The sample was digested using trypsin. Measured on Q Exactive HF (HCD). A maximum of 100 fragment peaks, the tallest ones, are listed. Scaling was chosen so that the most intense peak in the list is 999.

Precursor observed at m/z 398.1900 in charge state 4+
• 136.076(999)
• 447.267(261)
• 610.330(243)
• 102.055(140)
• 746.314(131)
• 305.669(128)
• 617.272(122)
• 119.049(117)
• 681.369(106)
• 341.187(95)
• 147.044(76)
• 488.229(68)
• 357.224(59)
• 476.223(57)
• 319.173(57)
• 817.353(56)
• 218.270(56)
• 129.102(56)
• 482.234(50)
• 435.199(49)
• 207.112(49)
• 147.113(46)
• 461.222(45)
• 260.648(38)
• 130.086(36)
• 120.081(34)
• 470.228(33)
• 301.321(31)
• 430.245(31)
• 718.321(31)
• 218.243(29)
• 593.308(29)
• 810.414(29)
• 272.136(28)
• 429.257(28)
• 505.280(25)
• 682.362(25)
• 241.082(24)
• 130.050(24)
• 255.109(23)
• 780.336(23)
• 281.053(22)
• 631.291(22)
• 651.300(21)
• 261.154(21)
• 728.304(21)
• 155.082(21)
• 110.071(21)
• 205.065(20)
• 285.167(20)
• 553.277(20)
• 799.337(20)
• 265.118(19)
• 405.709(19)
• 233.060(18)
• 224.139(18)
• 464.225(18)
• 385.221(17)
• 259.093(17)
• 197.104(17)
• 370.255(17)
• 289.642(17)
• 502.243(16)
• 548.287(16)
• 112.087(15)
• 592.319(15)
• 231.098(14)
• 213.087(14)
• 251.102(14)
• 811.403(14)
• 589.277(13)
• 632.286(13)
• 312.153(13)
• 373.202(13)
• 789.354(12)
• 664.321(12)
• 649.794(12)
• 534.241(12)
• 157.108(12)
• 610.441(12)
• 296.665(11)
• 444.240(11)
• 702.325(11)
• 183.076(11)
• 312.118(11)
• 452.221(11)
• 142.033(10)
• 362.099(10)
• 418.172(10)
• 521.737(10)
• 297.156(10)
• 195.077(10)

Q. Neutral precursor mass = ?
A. (m/z − 1.00728) × 4 = 1588.731 Da.

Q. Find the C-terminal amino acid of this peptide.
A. K (lysine).

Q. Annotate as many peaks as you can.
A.
mz,ion
147.113,y1 +K
447.267,y4 +GRS
224.139,y4^2
610.330,y5 +Y
305.669,y5^2
681.369,y6 +A
341.187,y6^2
810.414,y7 +E
405.709,y7^2
470.228,y8^2 +E
521.737,y9^2 +C
289.642,y10^4 +I
476.223,y12^3 +DR
435.199,b3 +YDR
548.287,b4 +I
780.336,b6 +CE
129.102,y1-H2O
130.086,y1-NH3
429.257,y4-H2O
430.245,y4-NH3
592.319,y5-H2O
593.308,y5-NH3
296.665,y5-H2O^2
297.156,y5-NH3^2
461.222,y8-H2O^2
418.172,b3-NH3
251.102,a2
205.065,internal CE-CO
231.098,internal EE-CO
233.060,internal CE
241.082,internal EE-H2O
259.093,internal EE
272.136,internal DR
362.099,internal CEE
373.202,internal RIC
385.221,internal DRI
464.225,internal YGRS
488.229,internal DRIC
502.243,internal RICE
102.055,imm E
112.087,imm R-NH3
136.076,imm Y

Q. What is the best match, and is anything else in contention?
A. YDRICEEAYGRSK
Chance of being right: 0.99